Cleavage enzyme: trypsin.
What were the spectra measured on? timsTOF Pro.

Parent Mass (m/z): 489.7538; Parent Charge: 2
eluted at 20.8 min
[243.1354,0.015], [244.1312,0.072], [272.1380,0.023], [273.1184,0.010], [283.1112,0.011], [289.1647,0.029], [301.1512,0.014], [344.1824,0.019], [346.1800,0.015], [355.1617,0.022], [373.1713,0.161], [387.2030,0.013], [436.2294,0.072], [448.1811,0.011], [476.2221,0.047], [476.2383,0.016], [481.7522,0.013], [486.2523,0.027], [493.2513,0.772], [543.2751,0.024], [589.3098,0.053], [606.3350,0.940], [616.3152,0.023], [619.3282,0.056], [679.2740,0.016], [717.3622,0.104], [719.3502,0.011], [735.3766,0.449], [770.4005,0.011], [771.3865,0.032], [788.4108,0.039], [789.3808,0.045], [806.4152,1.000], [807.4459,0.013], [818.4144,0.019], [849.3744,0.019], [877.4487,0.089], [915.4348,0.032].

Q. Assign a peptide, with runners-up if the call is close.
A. TAAEIGFNR
Certainty: 0.99

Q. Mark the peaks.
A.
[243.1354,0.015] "EI internal", [244.1312,0.072] "b3", [272.1380,0.023] "y2-NH3", [273.1184,0.010] "none", [283.1112,0.011] "none", [289.1647,0.029] "y2", [301.1512,0.014] "none", [344.1824,0.019] "none", [346.1800,0.015] "none", [355.1617,0.022] "b4-H2O", [373.1713,0.161] "b4", [387.2030,0.013] "none", [436.2294,0.072] "y3", [448.1811,0.011] "none", [476.2221,0.047] "y4-NH3", [476.2383,0.016] "none", [481.7522,0.013] "none", [486.2523,0.027] "b5", [493.2513,0.772] "y4", [543.2751,0.024] "b6", [589.3098,0.053] "y5-NH3", [606.3350,0.940] "y5", [616.3152,0.023] "none", [619.3282,0.056] "none", [679.2740,0.016] "none", [717.3622,0.104] "y6-H2O", [719.3502,0.011] "none", [735.3766,0.449] "y6", [770.4005,0.011] "none", [771.3865,0.032] "none", [788.4108,0.039] "y7-H2O", [789.3808,0.045] "y7-NH3", [806.4152,1.000] "y7", [807.4459,0.013] "none", [818.4144,0.019] "none", [849.3744,0.019] "none", [877.4487,0.089] "y8", [915.4348,0.032] "none".

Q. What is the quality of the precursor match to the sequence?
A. The expected m/z is 489.7538, making the error 0.0 ppm.